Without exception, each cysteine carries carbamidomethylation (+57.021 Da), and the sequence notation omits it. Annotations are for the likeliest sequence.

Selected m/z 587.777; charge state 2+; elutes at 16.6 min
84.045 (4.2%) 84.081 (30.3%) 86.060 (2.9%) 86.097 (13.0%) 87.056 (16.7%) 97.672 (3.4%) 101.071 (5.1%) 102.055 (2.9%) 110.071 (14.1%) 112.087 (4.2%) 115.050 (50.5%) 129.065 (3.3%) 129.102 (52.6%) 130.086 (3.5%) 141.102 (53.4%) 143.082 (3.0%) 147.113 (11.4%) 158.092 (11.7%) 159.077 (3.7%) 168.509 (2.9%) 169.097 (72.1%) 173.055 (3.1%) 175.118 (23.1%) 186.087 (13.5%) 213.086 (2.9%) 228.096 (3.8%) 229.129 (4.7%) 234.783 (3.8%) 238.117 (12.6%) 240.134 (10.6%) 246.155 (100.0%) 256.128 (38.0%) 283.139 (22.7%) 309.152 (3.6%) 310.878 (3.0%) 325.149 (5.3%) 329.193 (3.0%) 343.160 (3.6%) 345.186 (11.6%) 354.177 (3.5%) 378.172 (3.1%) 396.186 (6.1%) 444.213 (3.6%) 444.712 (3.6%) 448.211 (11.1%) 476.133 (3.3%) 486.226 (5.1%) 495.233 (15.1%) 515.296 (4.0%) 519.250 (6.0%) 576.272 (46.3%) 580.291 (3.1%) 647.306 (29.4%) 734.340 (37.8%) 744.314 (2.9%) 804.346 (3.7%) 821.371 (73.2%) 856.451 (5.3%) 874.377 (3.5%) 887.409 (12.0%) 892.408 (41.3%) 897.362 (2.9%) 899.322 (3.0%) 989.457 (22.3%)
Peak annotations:
246.155 y2
821.371 y9
169.097 AP internal
141.102 AP-CO internal
115.050 b1
576.272 y6
892.408 y10
256.128 PAS internal
734.340 y8
647.306 y7
175.118 y1
283.139 b3
989.457 y11
87.056 a1
495.233 y11^2
186.087 b2
238.117 PAS-H2O internal
158.092 a2
448.211 y4
240.134 APA internal
519.250 y5
101.071 AG-CO internal
486.226 y11-H2O^2
229.129 y2-NH3
112.087 R-NH3 immonium
804.346 y9-NH3
159.077 AS internal
343.160 PASS internal
354.177 b4
129.065 AG internal
Likeliest peptide: [Carbamyl]-AAPASSAGASDAR
Confidence: 0.99
Explained intensity: 76%
Source protein: Lysophosphatidylcholine acyltransferase 1 (LPCAT1, Q8NF37)
Residues: 10-22
Taxon: Homo sapiens
Precursor neutral mass: 1173.539 Da
Order not fixed by the main ion series: S10-D11

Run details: Sample origin: Homo sapiens. Sample conditions: material: lung tissue; clinical group: lung squamous cell carcinoma tumor; method: label-free LC-MS/MS, Q Exactive, basic reversed-phase fractionation; fraction: bRPLC fraction 09. Cleavage enzyme: trypsin. Fragmentation by HCD.